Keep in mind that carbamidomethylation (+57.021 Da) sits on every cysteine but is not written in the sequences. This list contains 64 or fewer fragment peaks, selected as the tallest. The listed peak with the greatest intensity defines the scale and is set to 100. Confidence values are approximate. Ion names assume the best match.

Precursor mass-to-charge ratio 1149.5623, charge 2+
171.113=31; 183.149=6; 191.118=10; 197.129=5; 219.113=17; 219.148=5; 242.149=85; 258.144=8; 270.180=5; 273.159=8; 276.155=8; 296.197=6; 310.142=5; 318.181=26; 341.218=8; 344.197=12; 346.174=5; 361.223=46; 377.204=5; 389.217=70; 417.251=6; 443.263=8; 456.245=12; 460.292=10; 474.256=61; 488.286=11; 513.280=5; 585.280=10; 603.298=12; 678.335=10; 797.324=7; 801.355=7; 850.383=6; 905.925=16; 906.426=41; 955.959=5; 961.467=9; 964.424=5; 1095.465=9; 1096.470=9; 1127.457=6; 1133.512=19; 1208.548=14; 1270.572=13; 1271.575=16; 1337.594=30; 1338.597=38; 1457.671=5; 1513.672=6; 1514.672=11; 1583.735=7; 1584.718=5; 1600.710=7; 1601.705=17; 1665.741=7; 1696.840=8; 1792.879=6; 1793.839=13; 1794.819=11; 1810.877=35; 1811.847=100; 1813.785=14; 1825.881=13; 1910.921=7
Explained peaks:
276.155 y2+
377.204 y3+
474.256 y4+
603.298 y5+
961.467 y8+
1133.512 y10+
1270.572 y11+
1513.672 y13+
1600.710 y14+
905.925 y16++
171.113 b2+
242.149 b3+
389.217 b4+
488.286 b5+
258.144 y2-H2O+
456.245 y4-H2O+
361.223 a4+
460.292 a5+
191.118 int AF-CO
197.129 int VP
219.113 int AF
318.181 int VAF
344.197 int FVP
417.251 int VAFV
678.335 int PISGWH
1271.575 y11+ isotope
First choice: AVAFVPISGWHGDNMIEPTEK 99%
Mods: none | Chemical formula: C104H156N26O31S | Precursor error: -2.2 ppm | Observed mass: 2297.110 Da | Order not shown by the fragments: A1-V2, P6-I7, G9-W10, G12-D13, N14-I16, E20-K21

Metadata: Biological source: Dreissena polymorpha. Digestion protease: trypsin. Instrument = Q Exactive.